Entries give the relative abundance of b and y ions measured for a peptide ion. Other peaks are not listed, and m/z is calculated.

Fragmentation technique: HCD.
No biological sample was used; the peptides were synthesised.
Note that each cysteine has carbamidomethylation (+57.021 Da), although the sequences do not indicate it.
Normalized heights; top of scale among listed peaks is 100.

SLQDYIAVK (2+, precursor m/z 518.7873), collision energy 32
mz: 147.113 | i: 28.0 | annotation: y1
mz: 201.123 | i: 40.0 | annotation: b2
mz: 246.181 | i: 23.0 | annotation: y2
mz: 297.186 | i: 2.0 | annotation: y5^2
mz: 317.218 | i: 53.0 | annotation: y3
mz: 329.182 | i: 5.0 | annotation: b3
mz: 418.729 | i: 4.0 | annotation: y7^2
mz: 430.302 | i: 18.0 | annotation: y4
mz: 444.209 | i: 3.0 | annotation: b4
mz: 593.366 | i: 29.0 | annotation: y5
mz: 708.393 | i: 61.0 | annotation: y6
mz: 836.451 | i: 100.0 | annotation: y7

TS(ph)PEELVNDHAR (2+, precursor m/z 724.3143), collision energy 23
mz: 175.119 | i: 4.0 | annotation: y1
mz: 246.156 | i: 3.0 | annotation: y2
mz: 269.053 | i: 5.0 | annotation: b2
mz: 383.215 | i: 6.0 | annotation: y3
mz: 495.149 | i: 3.0 | annotation: b4
mz: 498.242 | i: 4.0 | annotation: y4
mz: 590.291 | i: 100.0 | annotation: y10^2
mz: 612.285 | i: 16.0 | annotation: y5
mz: 624.191 | i: 7.0 | annotation: b5
mz: 673.790 | i: 5.0 | annotation: y11^2
mz: 711.353 | i: 20.0 | annotation: y6
mz: 824.437 | i: 20.0 | annotation: y7
mz: 953.480 | i: 9.0 | annotation: y8
mz: 1082.522 | i: 4.0 | annotation: y9
mz: 1179.575 | i: 7.0 | annotation: y10
mz: 1202.473 | i: 3.0 | annotation: b10

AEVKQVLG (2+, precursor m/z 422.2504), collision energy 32
mz: 189.123 | i: 35.0 | annotation: y2
mz: 201.087 | i: 67.0 | annotation: b2
mz: 278.658 | i: 5.0 | annotation: b5^2
mz: 300.155 | i: 16.0 | annotation: b3
mz: 416.250 | i: 3.0 | annotation: y4
mz: 428.250 | i: 23.0 | annotation: b4
mz: 544.345 | i: 22.0 | annotation: y5
mz: 556.309 | i: 97.0 | annotation: b5
mz: 643.414 | i: 13.0 | annotation: y6
mz: 655.377 | i: 100.0 | annotation: b6

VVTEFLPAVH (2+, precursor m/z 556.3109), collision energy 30
mz: 156.077 | i: 27.0 | annotation: y1
mz: 199.144 | i: 46.0 | annotation: b2
mz: 255.145 | i: 10.0 | annotation: y2
mz: 300.192 | i: 9.0 | annotation: b3
mz: 326.182 | i: 3.0 | annotation: y3
mz: 423.235 | i: 100.0 | annotation: y4
mz: 457.243 | i: 24.0 | annotation: y8^2
mz: 536.319 | i: 21.0 | annotation: y5
mz: 576.303 | i: 2.0 | annotation: b5
mz: 683.388 | i: 42.0 | annotation: y6
mz: 812.430 | i: 15.0 | annotation: y7
mz: 913.478 | i: 56.0 | annotation: y8
mz: 1012.546 | i: 3.0 | annotation: y9

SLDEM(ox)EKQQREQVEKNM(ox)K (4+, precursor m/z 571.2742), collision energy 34
mz: 147.113 | i: 10.2 | annotation: y1
mz: 201.123 | i: 23.5 | annotation: b2
mz: 294.148 | i: 5.1 | annotation: y2
mz: 316.150 | i: 4.1 | annotation: b3
mz: 408.191 | i: 4.1 | annotation: y3
mz: 521.275 | i: 2.0 | annotation: y12^3
mz: 536.286 | i: 5.1 | annotation: y4
mz: 564.290 | i: 2.0 | annotation: y13^3
mz: 589.303 | i: 3.1 | annotation: y9^2
mz: 613.301 | i: 11.2 | annotation: y14^3
mz: 631.296 | i: 3.1 | annotation: b10^2
mz: 653.333 | i: 7.1 | annotation: y10^2
mz: 656.316 | i: 13.3 | annotation: y15^3
mz: 665.329 | i: 6.1 | annotation: y5
mz: 694.658 | i: 100.0 | annotation: y16^3
mz: 717.362 | i: 13.3 | annotation: y11^2
mz: 732.353 | i: 10.2 | annotation: y17^3
mz: 764.397 | i: 2.0 | annotation: y6
mz: 781.409 | i: 6.1 | annotation: y12^2
mz: 845.931 | i: 5.1 | annotation: y13^2
mz: 919.448 | i: 2.0 | annotation: y14^2

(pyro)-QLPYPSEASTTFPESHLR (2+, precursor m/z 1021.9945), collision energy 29
mz: 175.119 | i: 9.0 | annotation: y1
mz: 288.203 | i: 7.0 | annotation: y2
mz: 322.176 | i: 50.0 | annotation: b3
mz: 425.262 | i: 7.0 | annotation: y3
mz: 485.239 | i: 18.0 | annotation: b4
mz: 512.294 | i: 14.0 | annotation: y4
mz: 582.292 | i: 3.0 | annotation: b5
mz: 623.315 | i: 2.0 | annotation: y11^2
mz: 641.337 | i: 5.0 | annotation: y5
mz: 669.324 | i: 4.0 | annotation: b6
mz: 687.836 | i: 3.0 | annotation: y12^2
mz: 731.352 | i: 3.0 | annotation: y13^2
mz: 738.389 | i: 91.0 | annotation: y6
mz: 779.878 | i: 100.0 | annotation: y14^2
mz: 798.367 | i: 2.0 | annotation: b7
mz: 861.410 | i: 5.0 | annotation: y15^2
mz: 869.404 | i: 4.0 | annotation: b8
mz: 885.458 | i: 32.0 | annotation: y7
mz: 909.936 | i: 20.0 | annotation: y16^2
mz: 956.436 | i: 1.0 | annotation: b9
mz: 986.505 | i: 24.0 | annotation: y8
mz: 1087.553 | i: 22.0 | annotation: y9
mz: 1174.585 | i: 36.0 | annotation: y10
mz: 1245.622 | i: 32.0 | annotation: y11
mz: 1374.665 | i: 12.0 | annotation: y12
mz: 1461.697 | i: 10.0 | annotation: y13
mz: 1558.750 | i: 36.0 | annotation: y14
mz: 1721.813 | i: 3.0 | annotation: y15

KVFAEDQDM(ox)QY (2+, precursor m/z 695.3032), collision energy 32
mz: 182.081 | i: 39.3 | annotation: y1
mz: 228.171 | i: 25.8 | annotation: b2
mz: 310.140 | i: 24.7 | annotation: y2
mz: 345.676 | i: 2.2 | annotation: b6^2
mz: 375.239 | i: 43.8 | annotation: b3
mz: 446.276 | i: 22.5 | annotation: b4
mz: 457.175 | i: 12.4 | annotation: y3
mz: 467.219 | i: 12.4 | annotation: b8^2
mz: 540.737 | i: 4.5 | annotation: b9^2
mz: 572.202 | i: 4.5 | annotation: y4
mz: 575.319 | i: 40.5 | annotation: b5
mz: 690.346 | i: 33.7 | annotation: b6
mz: 818.404 | i: 21.3 | annotation: b7
mz: 933.431 | i: 100.0 | annotation: b8
mz: 1080.467 | i: 22.5 | annotation: b9
mz: 1208.525 | i: 4.5 | annotation: b10

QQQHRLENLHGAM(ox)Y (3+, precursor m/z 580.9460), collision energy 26
mz: 182.081 | i: 48.3 | annotation: y1
mz: 257.124 | i: 22.4 | annotation: b2
mz: 329.117 | i: 100.0 | annotation: y2
mz: 457.175 | i: 27.6 | annotation: y4
mz: 460.738 | i: 6.9 | annotation: b7^2
mz: 532.247 | i: 15.5 | annotation: y9^2
mz: 574.302 | i: 13.8 | annotation: b9^2
mz: 594.234 | i: 17.2 | annotation: y5
mz: 610.298 | i: 32.7 | annotation: y10^2
mz: 642.831 | i: 36.2 | annotation: b10^2
mz: 671.342 | i: 27.6 | annotation: b11^2
mz: 678.828 | i: 72.4 | annotation: y11^2
mz: 706.861 | i: 84.5 | annotation: b12^2
mz: 742.857 | i: 77.6 | annotation: y12^2
mz: 780.378 | i: 70.7 | annotation: b13^2
mz: 806.886 | i: 34.5 | annotation: y13^2
mz: 1147.597 | i: 10.3 | annotation: b9

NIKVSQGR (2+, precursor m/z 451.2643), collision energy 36
mz: 175.119 | i: 8.0 | annotation: y1
mz: 228.134 | i: 8.0 | annotation: b2
mz: 232.140 | i: 3.0 | annotation: y2
mz: 337.701 | i: 19.0 | annotation: y6^2
mz: 360.199 | i: 5.0 | annotation: y3
mz: 394.243 | i: 3.0 | annotation: y7^2
mz: 447.231 | i: 65.0 | annotation: y4
mz: 455.298 | i: 2.0 | annotation: b4
mz: 546.299 | i: 95.0 | annotation: y5
mz: 674.394 | i: 100.0 | annotation: y6
mz: 787.478 | i: 1.0 | annotation: y7

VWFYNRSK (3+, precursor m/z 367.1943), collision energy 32
mz: 147.113 | i: 4.0 | annotation: y1
mz: 286.155 | i: 6.0 | annotation: b2
mz: 334.180 | i: 10.0 | annotation: y5^2
mz: 390.246 | i: 5.0 | annotation: y3
mz: 407.714 | i: 16.0 | annotation: y6^2
mz: 500.754 | i: 1.0 | annotation: y7^2
mz: 504.289 | i: 61.0 | annotation: y4
mz: 667.352 | i: 100.0 | annotation: y5
mz: 814.421 | i: 38.0 | annotation: y6

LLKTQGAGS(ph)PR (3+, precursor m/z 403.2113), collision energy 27
mz: 175.119 | i: 17.0 | annotation: y1
mz: 227.175 | i: 7.0 | annotation: b2
mz: 272.172 | i: 100.0 | annotation: y2
mz: 284.118 | i: 3.0 | annotation: y5^2
mz: 491.229 | i: 38.0 | annotation: y9^2
mz: 496.192 | i: 10.0 | annotation: y4
mz: 547.771 | i: 44.0 | annotation: y10^2
mz: 567.229 | i: 2.0 | annotation: y5
mz: 624.250 | i: 16.0 | annotation: y6
mz: 641.398 | i: 4.0 | annotation: b6
mz: 853.356 | i: 23.0 | annotation: y8

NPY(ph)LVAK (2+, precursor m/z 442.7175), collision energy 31
mz: 147.113 | i: 43.0 | annotation: y1
mz: 212.103 | i: 6.0 | annotation: b2
mz: 218.150 | i: 70.0 | annotation: y2
mz: 317.218 | i: 27.0 | annotation: y3
mz: 385.696 | i: 100.0 | annotation: y6^2
mz: 430.302 | i: 17.0 | annotation: y4
mz: 455.133 | i: 2.0 | annotation: b3
mz: 568.217 | i: 6.0 | annotation: b4
mz: 667.285 | i: 3.0 | annotation: b5
mz: 673.332 | i: 17.0 | annotation: y5
mz: 770.385 | i: 16.0 | annotation: y6

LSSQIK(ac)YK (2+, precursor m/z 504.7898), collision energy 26
mz: 147.113 | i: 7.0 | annotation: y1
mz: 201.123 | i: 44.0 | annotation: b2
mz: 310.176 | i: 15.0 | annotation: y2
mz: 361.216 | i: 3.0 | annotation: y5^2
mz: 404.732 | i: 16.0 | annotation: y6^2
mz: 416.214 | i: 7.0 | annotation: b4
mz: 448.248 | i: 6.0 | annotation: y7^2
mz: 480.282 | i: 35.0 | annotation: y3
mz: 529.298 | i: 3.0 | annotation: b5
mz: 593.366 | i: 41.0 | annotation: y4
mz: 699.404 | i: 2.0 | annotation: b6
mz: 721.424 | i: 17.0 | annotation: y5
mz: 808.456 | i: 100.0 | annotation: y6
mz: 862.467 | i: 1.0 | annotation: b7
mz: 895.488 | i: 77.0 | annotation: y7